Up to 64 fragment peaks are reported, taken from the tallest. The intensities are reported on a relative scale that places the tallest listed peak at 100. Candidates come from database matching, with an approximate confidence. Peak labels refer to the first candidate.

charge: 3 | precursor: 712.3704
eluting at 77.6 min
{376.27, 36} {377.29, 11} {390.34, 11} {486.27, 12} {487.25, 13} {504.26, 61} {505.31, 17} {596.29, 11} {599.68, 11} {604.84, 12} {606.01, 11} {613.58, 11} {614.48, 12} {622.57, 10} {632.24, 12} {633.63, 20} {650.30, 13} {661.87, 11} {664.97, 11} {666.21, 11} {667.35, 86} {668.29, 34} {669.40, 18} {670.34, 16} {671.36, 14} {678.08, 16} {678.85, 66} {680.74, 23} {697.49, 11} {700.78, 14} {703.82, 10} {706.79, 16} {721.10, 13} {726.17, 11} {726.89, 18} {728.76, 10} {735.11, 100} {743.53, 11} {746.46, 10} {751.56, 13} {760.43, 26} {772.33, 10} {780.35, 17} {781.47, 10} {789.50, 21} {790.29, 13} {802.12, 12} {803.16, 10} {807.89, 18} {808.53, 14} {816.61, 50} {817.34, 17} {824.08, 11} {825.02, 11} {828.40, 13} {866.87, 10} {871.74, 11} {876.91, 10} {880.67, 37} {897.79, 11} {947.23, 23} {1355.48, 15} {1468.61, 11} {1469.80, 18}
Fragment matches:
735.11,b12++
667.35,y3
504.26,y2
816.61,b13++
880.67,b14++
376.27,y1
668.29,y3 iso1
947.23,y13++
817.34,y11++
505.31,y2 iso1
780.35,y4
1355.48,b11
650.30,y3-NH3
487.25,y2-NH3
604.84,b10-H2O++
377.29,y1 iso1
613.58,b10++
1468.61,b12
781.47,y4 iso1
Sequence: IEFLQSHENQEIYQK(tmt) (99%)
Modifications: a TMT 6/10/11-plex tag on K15; Chemical formula: C93[13C]4H148N23[15N]O30; Mass error: -0.2 ppm; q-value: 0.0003; Measured neutral mass: 2134.089 Da; Order taken from the database: I1-E2, F3-L4, Q5-Q10

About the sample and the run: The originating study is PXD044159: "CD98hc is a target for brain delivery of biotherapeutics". Organism: Homo sapiens. The study engineers an Fc-based transport vehicle binding CD98hc (SLC3A2) to carry antibodies across the blood-brain barrier, and characterises its kinetics and biodistribution in knock-in mice and cynomolgus monkeys. These runs are TMT-multiplexed proteomics of isolated brain vessels (capillaries), likely used to profile membrane transporter targets such as CD98hc at the blood-brain barrier. The runs are two TMT sets, each split into 8 high-pH fractions. Enzyme: trypsin. Recorded with CID fragmentation (instrument: Orbitrap Fusion). Fragment tolerance: 0.5 m/z.